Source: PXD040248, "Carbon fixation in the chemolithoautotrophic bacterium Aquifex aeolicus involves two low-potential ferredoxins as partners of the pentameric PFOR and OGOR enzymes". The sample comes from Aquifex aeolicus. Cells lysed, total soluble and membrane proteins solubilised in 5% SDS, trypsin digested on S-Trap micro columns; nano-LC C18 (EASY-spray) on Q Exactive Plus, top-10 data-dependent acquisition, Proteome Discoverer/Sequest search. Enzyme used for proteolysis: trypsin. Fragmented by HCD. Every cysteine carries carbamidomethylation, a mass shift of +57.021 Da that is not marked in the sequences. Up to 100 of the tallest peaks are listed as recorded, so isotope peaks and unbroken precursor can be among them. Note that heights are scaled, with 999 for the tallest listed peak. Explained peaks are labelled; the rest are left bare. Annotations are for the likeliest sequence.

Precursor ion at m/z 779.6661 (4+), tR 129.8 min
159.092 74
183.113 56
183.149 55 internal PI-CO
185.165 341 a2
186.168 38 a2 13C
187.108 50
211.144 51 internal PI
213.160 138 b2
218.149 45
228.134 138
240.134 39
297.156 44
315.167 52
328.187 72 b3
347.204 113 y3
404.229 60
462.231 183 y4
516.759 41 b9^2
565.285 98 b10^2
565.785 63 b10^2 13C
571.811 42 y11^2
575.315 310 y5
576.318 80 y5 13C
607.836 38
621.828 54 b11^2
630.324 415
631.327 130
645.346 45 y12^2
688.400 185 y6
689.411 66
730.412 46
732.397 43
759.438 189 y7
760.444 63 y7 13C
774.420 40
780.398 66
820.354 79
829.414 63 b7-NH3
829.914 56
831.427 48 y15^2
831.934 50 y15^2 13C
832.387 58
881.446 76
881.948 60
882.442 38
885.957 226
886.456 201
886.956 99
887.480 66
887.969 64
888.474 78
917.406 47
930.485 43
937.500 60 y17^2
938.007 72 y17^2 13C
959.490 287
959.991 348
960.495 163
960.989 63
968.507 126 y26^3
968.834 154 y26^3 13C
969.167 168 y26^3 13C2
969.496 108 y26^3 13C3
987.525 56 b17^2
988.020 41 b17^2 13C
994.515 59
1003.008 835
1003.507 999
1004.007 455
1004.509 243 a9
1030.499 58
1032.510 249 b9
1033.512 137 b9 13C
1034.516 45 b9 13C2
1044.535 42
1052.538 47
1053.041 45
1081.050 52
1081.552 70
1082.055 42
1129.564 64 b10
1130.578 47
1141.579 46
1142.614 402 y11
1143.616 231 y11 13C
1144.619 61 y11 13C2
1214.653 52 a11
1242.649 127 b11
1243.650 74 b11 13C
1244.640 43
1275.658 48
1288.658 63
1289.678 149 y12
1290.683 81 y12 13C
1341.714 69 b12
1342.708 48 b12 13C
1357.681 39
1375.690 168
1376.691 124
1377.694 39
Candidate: LVDFTNRGEPIVLDEKFPASQAIIDTAR
How sure: 0.99
Mods: none
Molecular formula: C139H223N37O44
Matched intensity: 43%
From protein: Septum site-determining protein MinD (minD2, O67033)
Protein positions: 210-237
Measured neutral mass: 3114.635 Da
Residues the ladder does not order: L1-V2, F4-E9, D14-K16, P18-Q21, T26-R28